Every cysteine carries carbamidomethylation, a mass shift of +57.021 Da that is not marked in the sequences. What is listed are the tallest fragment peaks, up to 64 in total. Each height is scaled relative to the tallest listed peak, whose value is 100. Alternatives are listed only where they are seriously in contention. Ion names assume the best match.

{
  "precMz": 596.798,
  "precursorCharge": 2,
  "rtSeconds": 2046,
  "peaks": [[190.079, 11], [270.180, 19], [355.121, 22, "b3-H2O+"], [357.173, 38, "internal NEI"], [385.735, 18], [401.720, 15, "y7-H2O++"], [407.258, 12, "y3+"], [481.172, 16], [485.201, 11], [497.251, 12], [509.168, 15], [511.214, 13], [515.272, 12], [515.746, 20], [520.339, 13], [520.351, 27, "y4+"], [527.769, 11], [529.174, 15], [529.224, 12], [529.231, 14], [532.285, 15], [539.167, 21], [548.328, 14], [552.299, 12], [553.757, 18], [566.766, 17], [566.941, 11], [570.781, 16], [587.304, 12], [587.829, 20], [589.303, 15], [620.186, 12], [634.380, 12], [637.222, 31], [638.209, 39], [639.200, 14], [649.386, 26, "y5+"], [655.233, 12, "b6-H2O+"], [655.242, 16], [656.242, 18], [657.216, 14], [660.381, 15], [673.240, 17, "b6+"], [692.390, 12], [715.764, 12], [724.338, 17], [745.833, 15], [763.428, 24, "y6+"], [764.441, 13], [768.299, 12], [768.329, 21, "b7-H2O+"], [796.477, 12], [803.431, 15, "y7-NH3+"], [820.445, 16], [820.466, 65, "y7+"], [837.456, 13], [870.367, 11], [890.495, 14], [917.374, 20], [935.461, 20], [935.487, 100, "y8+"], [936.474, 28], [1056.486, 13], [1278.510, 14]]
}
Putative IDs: {"EQDGNEIFIK": 0.99}
Modified residues: none
Calculated monoisotopic mass: 1191.5772 Da
Explained intensity: 33%
Backbone bonds with an ion: 6 of 9
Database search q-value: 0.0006
Species: Candidatus Lokiarchaeum
Neutral mass: 1191.581 Da
Stretches of unproven order: E1-Q2, F8-K10

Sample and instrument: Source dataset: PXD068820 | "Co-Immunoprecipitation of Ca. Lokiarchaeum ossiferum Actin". Organism: Candidatus Lokiarchaeum ossiferum. Mild formaldehyde crosslinking, detergent lysis, anti-Lokiactin or IgG magnetic-bead IP; on-bead LysC/trypsin digestion, C18 StageTips; nanoLC (Aurora C18, 60 min gradient) on timsTOF HT in DDA-PASEF mode; FragPipe label-free quantification. Sample details: material: formaldehyde-crosslinked cell lysate; treatment: anti-Lokiactin antibody pull-down; extract: immunoprecipitation, on-bead digest. Proteolytic enzyme: trypsin. Measured on timsTOF HT.